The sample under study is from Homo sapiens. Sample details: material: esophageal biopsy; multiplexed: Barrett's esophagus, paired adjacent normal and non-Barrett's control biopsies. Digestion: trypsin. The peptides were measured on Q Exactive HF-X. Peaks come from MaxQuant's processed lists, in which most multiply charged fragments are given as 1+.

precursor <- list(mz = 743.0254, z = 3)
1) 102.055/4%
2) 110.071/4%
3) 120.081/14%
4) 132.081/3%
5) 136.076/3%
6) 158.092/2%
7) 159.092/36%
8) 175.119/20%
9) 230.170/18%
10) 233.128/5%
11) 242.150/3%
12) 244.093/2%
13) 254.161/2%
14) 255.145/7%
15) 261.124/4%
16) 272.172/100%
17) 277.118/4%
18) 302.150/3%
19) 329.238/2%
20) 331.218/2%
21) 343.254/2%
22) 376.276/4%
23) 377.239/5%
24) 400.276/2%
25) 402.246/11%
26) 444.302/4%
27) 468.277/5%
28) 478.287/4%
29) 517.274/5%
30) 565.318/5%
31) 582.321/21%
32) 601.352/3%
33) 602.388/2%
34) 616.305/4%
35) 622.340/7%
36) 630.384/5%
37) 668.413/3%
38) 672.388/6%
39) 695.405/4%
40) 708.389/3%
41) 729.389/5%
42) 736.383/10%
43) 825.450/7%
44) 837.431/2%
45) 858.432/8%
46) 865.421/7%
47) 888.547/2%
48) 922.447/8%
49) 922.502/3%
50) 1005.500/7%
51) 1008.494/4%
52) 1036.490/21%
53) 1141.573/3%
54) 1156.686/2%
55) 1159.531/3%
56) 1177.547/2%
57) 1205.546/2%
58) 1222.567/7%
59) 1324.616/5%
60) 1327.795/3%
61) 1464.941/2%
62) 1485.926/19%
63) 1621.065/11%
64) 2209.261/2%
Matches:
* [+229.1629]-FTSGNEGNWFEIQTDPR (prob. 99%)
Elemental formula: C96[13C]4H144N25[15N]O32
Calculated mass: 2226.0545 Da
Mass error: -0.0 ppm
Cleavages seen: 14 of 16
Species: Homo sapiens
Measured neutral mass: 2226.054 Da
Peptide ends: one end was not made by the enzyme
Annotated peaks: Imm-E = 102.055 | Imm-F = 120.081 | y1-NH3 = 158.092 | Imm-W = 159.092 | y1 = 175.119 | whole tag = 230.170 | IQ internal = 242.150 | NE internal = 244.093 | y2-H2O = 254.161 | y2-NH3 = 255.145 | y2 = 272.172 | FE internal = 277.118 | b1 = 377.239 | b2 = 478.287 | b3 = 565.318 | y5 = 616.305 | b4 = 622.340 | a5 = 708.389 | y6 = 729.389 | b5 = 736.383 | a6 = 837.431 | y7 = 858.432 | b6 = 865.421 | b7 = 922.447 | y8 = 1005.500 | a8 = 1008.494 | b8 = 1036.490 | b9-NH3 = 1205.546 | b9 = 1222.567